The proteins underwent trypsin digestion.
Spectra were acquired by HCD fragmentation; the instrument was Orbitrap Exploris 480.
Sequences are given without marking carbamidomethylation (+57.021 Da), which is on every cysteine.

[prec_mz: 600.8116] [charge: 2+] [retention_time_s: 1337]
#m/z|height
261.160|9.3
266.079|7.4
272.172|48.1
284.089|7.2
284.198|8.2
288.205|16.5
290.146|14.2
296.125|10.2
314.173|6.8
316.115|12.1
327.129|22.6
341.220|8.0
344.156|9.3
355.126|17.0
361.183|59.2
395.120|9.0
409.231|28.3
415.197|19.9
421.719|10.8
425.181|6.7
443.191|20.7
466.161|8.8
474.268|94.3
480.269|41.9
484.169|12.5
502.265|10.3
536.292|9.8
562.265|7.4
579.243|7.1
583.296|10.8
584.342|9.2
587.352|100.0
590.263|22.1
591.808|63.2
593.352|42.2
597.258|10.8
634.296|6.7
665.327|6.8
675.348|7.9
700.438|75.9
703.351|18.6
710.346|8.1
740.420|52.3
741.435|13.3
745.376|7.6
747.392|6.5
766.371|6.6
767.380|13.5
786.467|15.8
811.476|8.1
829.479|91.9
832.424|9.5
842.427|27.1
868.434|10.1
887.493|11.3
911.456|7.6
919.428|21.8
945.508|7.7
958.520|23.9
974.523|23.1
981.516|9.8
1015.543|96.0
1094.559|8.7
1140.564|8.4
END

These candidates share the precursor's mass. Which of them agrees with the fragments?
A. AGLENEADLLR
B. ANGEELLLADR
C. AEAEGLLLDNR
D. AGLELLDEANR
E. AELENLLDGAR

B, namely ANGEELLLADR. How many b and y ions match? 2 for A, 8 for B, 0 for C, 0 for D and 1 for E.

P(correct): 0.99
Assignments: 290.146 is y2, 361.183 is y3, 474.268 is y4, 587.352 is y5, 700.438 is y6, 829.479 is y7, 958.520 is y8, 1015.543 is y9, 344.156 is y3-NH3, 811.476 is y7-H2O, 355.126 is b4-NH3, 484.169 is b5-NH3, 597.258 is b6-NH3, 591.808 is parent-H2O^2, 316.115 is int. GEE
Further peaks fit a co-eluting peptide: EPSFFLAHPR [z=2] - 272.172 is y2, 409.231 is y3, 480.269 is y4, 593.352 is y5, 740.420 is y6, 887.493 is y7, 974.523 is y8